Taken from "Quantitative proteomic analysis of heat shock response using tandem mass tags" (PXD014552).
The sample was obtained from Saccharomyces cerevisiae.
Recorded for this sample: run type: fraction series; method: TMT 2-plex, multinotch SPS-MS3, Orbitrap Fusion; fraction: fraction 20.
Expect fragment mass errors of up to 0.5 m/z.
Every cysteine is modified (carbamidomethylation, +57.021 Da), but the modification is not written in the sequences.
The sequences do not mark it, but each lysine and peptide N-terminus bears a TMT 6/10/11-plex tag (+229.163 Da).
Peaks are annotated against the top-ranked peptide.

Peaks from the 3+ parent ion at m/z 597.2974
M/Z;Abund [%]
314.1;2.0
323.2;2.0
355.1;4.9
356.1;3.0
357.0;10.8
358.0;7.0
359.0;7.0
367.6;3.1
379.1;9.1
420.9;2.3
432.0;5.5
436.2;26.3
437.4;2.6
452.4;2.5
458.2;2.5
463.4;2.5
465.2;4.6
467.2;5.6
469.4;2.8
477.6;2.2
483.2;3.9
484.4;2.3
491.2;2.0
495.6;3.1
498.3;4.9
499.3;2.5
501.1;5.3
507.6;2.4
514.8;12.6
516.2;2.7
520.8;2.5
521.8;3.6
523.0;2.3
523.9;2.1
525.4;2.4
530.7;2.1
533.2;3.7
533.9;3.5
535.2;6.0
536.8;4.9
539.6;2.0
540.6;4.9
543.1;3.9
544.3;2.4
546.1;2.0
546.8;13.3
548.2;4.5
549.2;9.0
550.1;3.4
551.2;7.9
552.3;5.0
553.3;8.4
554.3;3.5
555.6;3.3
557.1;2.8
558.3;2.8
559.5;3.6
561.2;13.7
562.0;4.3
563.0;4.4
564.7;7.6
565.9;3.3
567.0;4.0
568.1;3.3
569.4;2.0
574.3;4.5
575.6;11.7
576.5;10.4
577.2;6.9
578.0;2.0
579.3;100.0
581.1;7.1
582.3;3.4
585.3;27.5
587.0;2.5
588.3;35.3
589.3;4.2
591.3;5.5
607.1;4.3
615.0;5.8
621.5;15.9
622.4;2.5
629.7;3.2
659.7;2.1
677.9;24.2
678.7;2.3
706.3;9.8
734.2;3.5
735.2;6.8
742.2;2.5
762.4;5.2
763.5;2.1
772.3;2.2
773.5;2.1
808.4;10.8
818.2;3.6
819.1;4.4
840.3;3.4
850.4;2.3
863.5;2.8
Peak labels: none
Assignment: no confident match